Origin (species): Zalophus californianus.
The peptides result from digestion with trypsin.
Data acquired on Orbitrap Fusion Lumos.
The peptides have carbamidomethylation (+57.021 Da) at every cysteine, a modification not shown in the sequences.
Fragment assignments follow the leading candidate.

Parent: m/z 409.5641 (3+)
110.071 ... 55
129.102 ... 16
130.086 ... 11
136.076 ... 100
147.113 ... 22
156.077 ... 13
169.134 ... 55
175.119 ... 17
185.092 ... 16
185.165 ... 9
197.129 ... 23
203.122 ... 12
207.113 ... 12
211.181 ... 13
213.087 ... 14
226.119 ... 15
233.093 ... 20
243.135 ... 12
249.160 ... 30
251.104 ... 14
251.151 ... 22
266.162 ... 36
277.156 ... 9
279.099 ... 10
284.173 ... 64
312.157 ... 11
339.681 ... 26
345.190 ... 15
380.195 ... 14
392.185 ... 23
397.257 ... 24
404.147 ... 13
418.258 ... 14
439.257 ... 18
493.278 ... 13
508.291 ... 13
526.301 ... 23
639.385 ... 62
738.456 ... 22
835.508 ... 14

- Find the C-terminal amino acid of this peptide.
  Lysine, symbol K.

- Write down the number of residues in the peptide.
  10 residues.

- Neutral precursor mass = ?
  In daltons, 1225.670, from (m/z − 1.00728) × 3.

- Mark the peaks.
  147.11 = y1+ | 284.17 = y2+ | 397.26 = y3+ | 526.30 = y4+ | 639.39 = y5+ | 738.46 = y6+ | 835.51 = y7+ | 418.26 = y7++ | 277.16 = b2+ | 392.19 = b3+ | 129.10 = y1-H2O+ | 130.09 = y1-NH3+ | 266.16 = y2-H2O+ | 508.29 = y4-H2O+ | 249.16 = a2+ | 169.13 = internal PV-CO | 185.09 = internal DP-CO | 197.13 = internal PV | 213.09 = internal DP | 243.14 = internal LE | 251.10 = internal YD-CO | 251.15 = internal IH | 279.10 = internal YD | 312.16 = internal DPV | 380.20 = internal EIH | 439.26 = internal PVLE | 493.28 = internal LEIH | 110.07 = immonium H | 136.08 = immonium Y

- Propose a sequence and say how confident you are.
  LYDPVLEIHK
Est. probability: 99%

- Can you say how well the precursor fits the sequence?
  m/z (calc) = 409.5642; error = -0.2 ppm.

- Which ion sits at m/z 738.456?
  mz=738.456; ion=y6+; description=the last 6 residues (VLEIHK), charge 1+